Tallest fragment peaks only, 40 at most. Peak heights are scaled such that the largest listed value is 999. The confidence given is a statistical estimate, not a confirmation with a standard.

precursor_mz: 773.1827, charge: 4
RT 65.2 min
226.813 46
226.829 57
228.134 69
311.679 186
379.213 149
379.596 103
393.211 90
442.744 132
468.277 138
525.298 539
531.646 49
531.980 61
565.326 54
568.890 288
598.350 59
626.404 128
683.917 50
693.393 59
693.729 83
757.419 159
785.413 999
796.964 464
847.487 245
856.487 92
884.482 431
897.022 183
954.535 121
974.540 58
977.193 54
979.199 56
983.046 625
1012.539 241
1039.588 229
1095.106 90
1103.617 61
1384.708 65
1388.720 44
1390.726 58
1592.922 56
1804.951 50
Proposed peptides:
1) (+304.21)-YGPYVQLGDVTPEDDK(+304.21)PK(+304.21)R: confident, 99%
Error: +0.1 ppm; Bonds covered: 13 of 18; Precursor neutral mass: 3088.702 Da; Order not shown by the fragments: P3-Y4, P12-E13, K16-R19
Peak labels:
568.890 → y4(2+)
379.596 → y4(3+)
626.404 → y5(2+)
683.917 → y6(2+)
1592.922 → y8
796.964 → y8(2+)
531.646 → y8(3+)
847.487 → y9(2+)
565.326 → y9(3+)
897.022 → y10(2+)
598.350 → y10(3+)
954.535 → y11(2+)
983.046 → y12(2+)
1039.588 → y13(2+)
693.393 → y13(3+)
1103.617 → y14(2+)
468.277 → b1
525.298 → b2
785.413 → b4
884.482 → b5
1012.539 → b6
974.540 → y12-NH3(2+)
1095.106 → y14-NH3(2+)
757.419 → a4
856.487 → a5
228.134 → internal VQ
531.980 → y8(3+) 13C
693.729 → y13(3+) 13C

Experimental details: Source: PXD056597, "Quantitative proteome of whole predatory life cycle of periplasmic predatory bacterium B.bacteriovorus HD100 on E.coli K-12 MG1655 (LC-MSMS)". The sample analysed here came from Bdellovibrio bacteriovorus HD100. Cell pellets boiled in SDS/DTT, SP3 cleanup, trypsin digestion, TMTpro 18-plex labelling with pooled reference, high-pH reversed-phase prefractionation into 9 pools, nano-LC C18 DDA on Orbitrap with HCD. Conditions of this sample: strain: HD100 and K-12 MG1655; material: cell pellet; genotype: wild type; medium: Ca/HEPES buffer. Enzyme: trypsin. Acquisition was done on Orbitrap Fusion Lumos.